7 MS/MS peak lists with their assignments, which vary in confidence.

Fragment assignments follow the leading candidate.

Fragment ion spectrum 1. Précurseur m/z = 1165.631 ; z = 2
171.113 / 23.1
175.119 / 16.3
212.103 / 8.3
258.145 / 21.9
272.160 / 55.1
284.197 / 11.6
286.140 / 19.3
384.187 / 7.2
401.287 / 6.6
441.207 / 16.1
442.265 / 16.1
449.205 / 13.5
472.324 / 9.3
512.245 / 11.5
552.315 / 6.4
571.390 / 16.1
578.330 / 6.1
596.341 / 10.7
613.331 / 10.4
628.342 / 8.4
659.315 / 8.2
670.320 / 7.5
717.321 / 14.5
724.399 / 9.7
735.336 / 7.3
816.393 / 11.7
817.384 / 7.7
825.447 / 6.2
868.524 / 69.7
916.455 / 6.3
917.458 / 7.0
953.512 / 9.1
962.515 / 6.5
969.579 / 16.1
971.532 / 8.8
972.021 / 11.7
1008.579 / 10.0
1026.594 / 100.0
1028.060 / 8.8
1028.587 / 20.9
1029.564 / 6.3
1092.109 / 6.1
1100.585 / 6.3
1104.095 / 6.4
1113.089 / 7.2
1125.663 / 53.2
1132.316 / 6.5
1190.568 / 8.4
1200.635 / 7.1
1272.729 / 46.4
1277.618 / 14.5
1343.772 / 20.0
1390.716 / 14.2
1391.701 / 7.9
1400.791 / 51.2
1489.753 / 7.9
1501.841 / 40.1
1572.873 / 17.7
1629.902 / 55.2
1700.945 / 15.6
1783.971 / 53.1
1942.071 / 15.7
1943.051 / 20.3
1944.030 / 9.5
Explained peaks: nothing assigned
Candidate sequences: none found
Neutral mass: 2329.247 Da

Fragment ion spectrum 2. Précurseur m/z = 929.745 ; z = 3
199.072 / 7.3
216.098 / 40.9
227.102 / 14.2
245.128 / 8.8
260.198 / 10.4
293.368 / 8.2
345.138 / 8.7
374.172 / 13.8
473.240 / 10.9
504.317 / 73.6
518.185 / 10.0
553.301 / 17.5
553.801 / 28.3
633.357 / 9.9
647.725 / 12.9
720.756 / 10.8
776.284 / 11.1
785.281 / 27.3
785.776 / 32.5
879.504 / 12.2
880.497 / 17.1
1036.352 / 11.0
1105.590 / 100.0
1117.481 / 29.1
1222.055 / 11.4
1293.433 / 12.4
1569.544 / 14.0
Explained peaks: {"260.198": "y2", "504.317": "y4", "633.357": "y5", "879.504": "y7", "1105.590": "y9", "553.301": "y9++", "1222.055": "y20++", "216.098": "b2", "345.138": "b3", "1293.433": "b11", "1569.544": "b13", "199.072": "b2-NH3", "227.102": "internal-EP", "245.128": "internal-PF", "374.172": "internal-PEF", "473.240": "internal-PEFV"}
Candidate sequences: {"SQEPLPDDDEEFELPEFVEPFLK with a calcium ion in place of two protons (+37.947 Da); the site is not settled": "40%"}
Neutral mass: 2786.213 Da

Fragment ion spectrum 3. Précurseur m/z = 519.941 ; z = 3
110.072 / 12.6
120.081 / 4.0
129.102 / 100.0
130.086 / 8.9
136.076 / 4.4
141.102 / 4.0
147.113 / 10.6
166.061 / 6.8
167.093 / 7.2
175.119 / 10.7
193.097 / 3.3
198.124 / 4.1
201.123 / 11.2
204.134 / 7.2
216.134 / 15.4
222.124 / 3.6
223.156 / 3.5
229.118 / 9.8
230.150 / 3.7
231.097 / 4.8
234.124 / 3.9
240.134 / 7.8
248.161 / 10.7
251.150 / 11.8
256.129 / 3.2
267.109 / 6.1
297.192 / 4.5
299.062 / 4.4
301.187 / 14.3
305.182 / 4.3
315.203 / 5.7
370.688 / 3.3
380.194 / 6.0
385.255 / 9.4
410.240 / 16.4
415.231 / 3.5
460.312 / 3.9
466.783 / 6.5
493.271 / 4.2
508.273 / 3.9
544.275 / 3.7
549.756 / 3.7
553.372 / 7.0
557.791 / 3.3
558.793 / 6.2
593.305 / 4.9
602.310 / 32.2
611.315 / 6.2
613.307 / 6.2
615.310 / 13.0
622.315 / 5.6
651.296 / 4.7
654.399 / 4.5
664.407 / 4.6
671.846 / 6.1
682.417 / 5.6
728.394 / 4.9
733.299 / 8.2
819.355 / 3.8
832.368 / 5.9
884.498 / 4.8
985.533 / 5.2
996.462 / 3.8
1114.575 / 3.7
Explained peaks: {"147.113": "y1", "248.161": "y2", "460.312": "y4", "654.399": "y5", "985.533": "y8", "493.271": "y8++", "1114.575": "y9", "557.791": "y9++", "622.315": "y10++", "671.846": "y11++", "216.134": "b2", "315.203": "b3", "549.756": "b9++", "129.102": "y1-H2O", "130.086": "y1-NH3", "230.150": "y2-H2O", "613.307": "y10-H2O++", "198.124": "b2-H2O", "297.192": "b3-H2O", "110.072": "imm. H"}
Candidate sequences: {"SKVEETTEH[+57.0215]LVTK": "85%"}
Formula: C66H112N18O25 | Matched intensity: 42% | Neutral mass: 1556.801 Da | Order not fixed by the main ion series: S1-K2, T6-E8, L10-V11

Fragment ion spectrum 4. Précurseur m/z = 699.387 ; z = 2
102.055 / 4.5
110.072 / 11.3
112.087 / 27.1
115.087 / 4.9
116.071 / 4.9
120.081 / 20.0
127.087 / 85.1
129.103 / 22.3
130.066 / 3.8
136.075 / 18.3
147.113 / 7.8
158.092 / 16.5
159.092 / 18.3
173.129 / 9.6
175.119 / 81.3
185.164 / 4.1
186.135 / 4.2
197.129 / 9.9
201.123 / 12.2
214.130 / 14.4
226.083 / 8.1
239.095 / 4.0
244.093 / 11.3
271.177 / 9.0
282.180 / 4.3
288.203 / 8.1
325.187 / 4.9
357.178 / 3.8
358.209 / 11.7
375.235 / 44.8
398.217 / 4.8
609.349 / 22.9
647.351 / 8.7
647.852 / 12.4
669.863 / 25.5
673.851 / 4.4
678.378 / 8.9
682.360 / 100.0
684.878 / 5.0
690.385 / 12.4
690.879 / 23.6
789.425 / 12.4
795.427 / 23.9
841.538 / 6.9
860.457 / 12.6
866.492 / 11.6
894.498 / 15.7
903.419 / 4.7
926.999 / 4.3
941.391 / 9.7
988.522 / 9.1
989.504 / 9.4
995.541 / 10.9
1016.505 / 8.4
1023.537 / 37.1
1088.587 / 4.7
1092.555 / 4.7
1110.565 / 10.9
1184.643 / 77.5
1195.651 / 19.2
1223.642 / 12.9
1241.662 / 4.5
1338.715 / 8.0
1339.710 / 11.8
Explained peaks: {"175.119": "y1", "288.203": "y2", "375.235": "y3", "789.425": "y6", "860.457": "y7", "988.522": "y8", "1184.643": "y10", "214.130": "b1", "609.349": "b5", "795.427": "b6", "398.217": "b6++", "894.498": "b7", "1023.537": "b8", "1110.565": "b9", "1223.642": "b10", "158.092": "y1-NH3", "271.177": "y2-NH3", "358.209": "y3-NH3", "1092.555": "b9-H2O", "186.135": "a1", "995.541": "a8", "1195.651": "a10", "690.385": "parent-H2O++", "690.879": "parent-NH3++", "173.129": "internal-SL-CO", "197.129": "internal-PV", "201.123": "internal-SL", "325.187": "internal-PVQ", "102.055": "imm. E", "112.087": "imm. R-NH3", "159.092": "imm. W"}
Candidate sequences: {"[+57.0215]-RPVQAWVESLR": "80%"}
Neutral mass: 1396.759 Da

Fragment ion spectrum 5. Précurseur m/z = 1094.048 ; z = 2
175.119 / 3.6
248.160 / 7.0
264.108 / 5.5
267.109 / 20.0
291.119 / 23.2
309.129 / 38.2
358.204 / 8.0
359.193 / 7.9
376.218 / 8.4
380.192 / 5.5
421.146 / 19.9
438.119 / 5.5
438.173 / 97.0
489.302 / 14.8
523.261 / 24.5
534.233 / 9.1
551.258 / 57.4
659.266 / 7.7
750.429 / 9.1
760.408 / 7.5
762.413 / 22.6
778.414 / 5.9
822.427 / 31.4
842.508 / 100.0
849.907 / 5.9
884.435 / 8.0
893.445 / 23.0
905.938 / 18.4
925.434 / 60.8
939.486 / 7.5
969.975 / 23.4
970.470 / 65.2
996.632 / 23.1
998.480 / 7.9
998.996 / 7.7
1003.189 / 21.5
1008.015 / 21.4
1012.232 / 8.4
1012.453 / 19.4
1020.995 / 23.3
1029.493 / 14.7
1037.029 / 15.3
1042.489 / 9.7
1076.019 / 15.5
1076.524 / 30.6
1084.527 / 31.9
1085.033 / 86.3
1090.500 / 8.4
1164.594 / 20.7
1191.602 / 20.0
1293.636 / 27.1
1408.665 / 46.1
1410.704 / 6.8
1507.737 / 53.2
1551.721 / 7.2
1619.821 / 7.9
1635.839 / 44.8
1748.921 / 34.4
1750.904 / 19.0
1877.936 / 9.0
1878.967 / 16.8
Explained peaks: {"248.160": "y2", "376.218": "y3", "489.302": "y4", "750.429": "y6", "1164.594": "y9", "1293.636": "y10", "1408.665": "y11", "1507.737": "y12", "1635.839": "y13", "1748.921": "y14", "1877.936": "y15", "939.486": "y15++", "1008.015": "y16++", "309.129": "b3", "438.173": "b4", "551.258": "b5", "778.414": "b7", "893.445": "b8", "905.938": "b15++", "969.975": "b16++", "358.204": "y3-H2O", "359.193": "y3-NH3", "998.996": "y16-H2O++", "291.119": "b3-H2O", "421.146": "b4-NH3", "534.233": "b5-NH3", "760.408": "b7-H2O", "523.261": "a5", "1084.527": "parent-H2O++", "1085.033": "parent-NH3++", "267.109": "internal-HE", "380.192": "internal-HEI", "970.470": "b16++ 13C"}
Candidate sequences: {"NGHEIKVDEERENFLQTK selected as M+1": "99%"}
Formula: C93H148N28O33 | Matched intensity: 63% | Neutral mass: 2186.081 Da (M+1 peak) | Order not fixed by the main ion series: N1-G2, E10-E12, N13-F14, T17-K18

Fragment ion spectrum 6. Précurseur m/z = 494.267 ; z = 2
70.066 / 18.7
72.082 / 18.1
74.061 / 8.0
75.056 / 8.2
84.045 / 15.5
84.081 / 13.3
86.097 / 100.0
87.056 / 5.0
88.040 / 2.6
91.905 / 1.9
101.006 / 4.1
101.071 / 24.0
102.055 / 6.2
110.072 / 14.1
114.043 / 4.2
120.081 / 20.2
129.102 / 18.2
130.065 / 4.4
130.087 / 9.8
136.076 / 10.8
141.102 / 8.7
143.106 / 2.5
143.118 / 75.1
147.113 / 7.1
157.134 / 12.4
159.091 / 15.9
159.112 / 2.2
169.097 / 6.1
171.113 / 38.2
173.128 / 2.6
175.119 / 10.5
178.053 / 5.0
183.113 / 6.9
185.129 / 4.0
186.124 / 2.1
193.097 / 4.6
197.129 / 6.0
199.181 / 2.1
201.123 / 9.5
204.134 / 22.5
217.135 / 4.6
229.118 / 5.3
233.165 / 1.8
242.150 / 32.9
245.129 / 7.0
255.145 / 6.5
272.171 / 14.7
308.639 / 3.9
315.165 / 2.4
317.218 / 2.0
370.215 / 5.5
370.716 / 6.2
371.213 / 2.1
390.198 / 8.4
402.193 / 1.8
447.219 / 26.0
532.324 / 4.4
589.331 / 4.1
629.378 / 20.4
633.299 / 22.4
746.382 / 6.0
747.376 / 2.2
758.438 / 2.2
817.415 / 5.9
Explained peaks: {"147.113": "y1", "390.198": "y3", "447.219": "y4", "633.299": "y5", "746.382": "y6", "817.415": "y7", "171.113": "b2", "242.150": "b3", "129.102": "y1-H2O", "130.087": "y1-NH3", "315.165": "y2-H2O", "308.639": "y5-NH3++", "143.118": "a2", "157.134": "internal-IA-CO", "185.129": "internal-IA", "84.081": "imm. K-NH3", "86.097": "imm. L/I", "159.091": "imm. W"}
Candidate sequences: {"GIALWGGE[+57.0215]K": "75%"}
Neutral mass: 986.519 Da

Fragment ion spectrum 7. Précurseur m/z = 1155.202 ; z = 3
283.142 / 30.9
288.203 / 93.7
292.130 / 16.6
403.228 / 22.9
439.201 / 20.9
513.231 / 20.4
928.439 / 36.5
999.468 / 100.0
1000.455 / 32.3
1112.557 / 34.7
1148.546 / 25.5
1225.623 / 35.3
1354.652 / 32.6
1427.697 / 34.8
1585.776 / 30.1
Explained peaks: {"288.203": "y2", "403.228": "y3", "928.439": "y7", "999.468": "y8", "1112.557": "y9", "1225.623": "y10", "1354.652": "y11", "439.201": "b3", "283.142": "a2", "1148.546": "parent-H2O+++", "292.130": "internal-YQ"}
Candidate sequences: {"FYQTAEELNASTLMNYC[+57.0215]AEIIASHWDDLR selected as M+2": "85%"}
Formula: C152H225N39O50S2 | Matched intensity: 79% | Neutral mass: 3462.584 Da (M+2 peak) | Order not fixed by the main ion series: F1-Q3, T4-A18, S23-D26, L28-R29

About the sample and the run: The sample was prepared from Homo sapiens. Protein digestion was performed with trypsin. Run on Q Exactive HF, fragmented with HCD.